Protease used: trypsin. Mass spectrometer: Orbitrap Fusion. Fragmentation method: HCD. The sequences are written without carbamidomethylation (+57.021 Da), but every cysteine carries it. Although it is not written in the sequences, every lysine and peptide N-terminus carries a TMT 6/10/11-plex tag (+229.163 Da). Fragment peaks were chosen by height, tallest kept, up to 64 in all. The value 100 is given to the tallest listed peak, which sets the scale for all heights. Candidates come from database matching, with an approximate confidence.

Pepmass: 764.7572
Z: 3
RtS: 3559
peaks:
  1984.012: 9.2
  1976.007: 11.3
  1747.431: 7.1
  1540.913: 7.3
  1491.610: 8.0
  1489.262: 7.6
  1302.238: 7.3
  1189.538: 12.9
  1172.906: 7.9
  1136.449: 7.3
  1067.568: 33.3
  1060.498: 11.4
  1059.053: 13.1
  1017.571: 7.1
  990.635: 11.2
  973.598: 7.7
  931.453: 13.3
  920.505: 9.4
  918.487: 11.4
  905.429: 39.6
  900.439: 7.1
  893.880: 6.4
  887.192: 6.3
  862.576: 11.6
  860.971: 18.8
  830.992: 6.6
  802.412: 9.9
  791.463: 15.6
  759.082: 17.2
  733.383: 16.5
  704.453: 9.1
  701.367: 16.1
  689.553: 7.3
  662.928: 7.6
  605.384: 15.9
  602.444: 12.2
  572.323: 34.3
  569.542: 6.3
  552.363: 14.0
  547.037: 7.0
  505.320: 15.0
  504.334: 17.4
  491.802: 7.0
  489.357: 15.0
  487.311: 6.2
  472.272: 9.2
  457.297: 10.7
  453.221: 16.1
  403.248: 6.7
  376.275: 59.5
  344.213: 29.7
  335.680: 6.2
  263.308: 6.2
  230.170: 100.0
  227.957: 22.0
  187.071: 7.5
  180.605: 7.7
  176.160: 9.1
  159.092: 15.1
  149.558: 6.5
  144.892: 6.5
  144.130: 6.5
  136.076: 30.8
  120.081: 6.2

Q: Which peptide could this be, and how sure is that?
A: NLDETEEELQKEK (99%)

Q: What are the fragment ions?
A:
* 230.170 = cleaved tag
* 344.213 = b1
* 376.275 = y1
* 457.297 = b2
* 487.311 = y2-H2O
* 505.320 = y2
* 552.363 = y5++
* 572.323 = b3
* 701.367 = b4
* 759.082 = prec-NH3+++
* 802.412 = b5
* 860.971 = y10++
* 862.576 = y3
* 918.487 = y11++
* 931.453 = b6
* 990.635 = y4
* 1060.498 = b7
* 1189.538 = b8

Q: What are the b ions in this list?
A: b1, b2, b3, b4, b5, b6, b7 and b8.

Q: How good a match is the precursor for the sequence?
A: Referenced to the computed m/z of 764.7561, the error is +1.4 ppm.